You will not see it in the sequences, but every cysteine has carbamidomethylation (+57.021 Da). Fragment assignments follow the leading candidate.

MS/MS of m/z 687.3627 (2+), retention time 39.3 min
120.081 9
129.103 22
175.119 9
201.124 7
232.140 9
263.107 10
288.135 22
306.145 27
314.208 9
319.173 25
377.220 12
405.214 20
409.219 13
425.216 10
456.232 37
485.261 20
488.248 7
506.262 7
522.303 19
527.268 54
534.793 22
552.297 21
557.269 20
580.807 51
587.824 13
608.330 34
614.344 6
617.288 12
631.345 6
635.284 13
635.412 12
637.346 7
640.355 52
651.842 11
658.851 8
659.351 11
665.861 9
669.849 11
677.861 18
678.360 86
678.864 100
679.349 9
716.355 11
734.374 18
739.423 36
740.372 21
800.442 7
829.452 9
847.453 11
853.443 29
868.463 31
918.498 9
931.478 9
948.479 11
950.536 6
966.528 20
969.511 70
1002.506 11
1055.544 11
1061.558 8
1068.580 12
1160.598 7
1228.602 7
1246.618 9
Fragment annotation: y1 +R at 175.119; y2 +G at 232.140; y3 +S at 319.173; y4 +H at 456.232; y5 +A at 527.268; y6 +L at 640.355; y7 +V at 739.423; y8 +E at 868.463; y9 +T at 969.511; y9++ at 485.261; y10 +V at 1068.580; y10++ at 534.793; y11++ +F at 608.330; y12++ +S at 651.842; b3 +ASF at 306.145; b4 +V at 405.214; b5 +T at 506.262; b7 +EV at 734.374; b8 +L at 847.453; b9 +A at 918.498; b10 +H at 1055.544; b3-H2O at 288.135; b5-H2O at 488.248; b6-H2O at 617.288; b7-H2O at 716.355; b8-H2O at 829.452; a4 at 377.220; prec-H2O++ at 678.360; internal VT at 201.124; internal LAHS at 409.219; Imm-F at 120.081; prec-H2O++ isotope at 678.864
Top candidate: ASFVTEVLAHSGR
ID confidence: near certain, 99%
PTMs: none
Share of listed intensity explained: 65%
Backbone bonds with an ion: 12 of 12
Measured neutral mass: 1372.711 Da

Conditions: Recorded for this sample: run type: standard. The fragmentation method was HCD. The sample consists of synthetic peptides.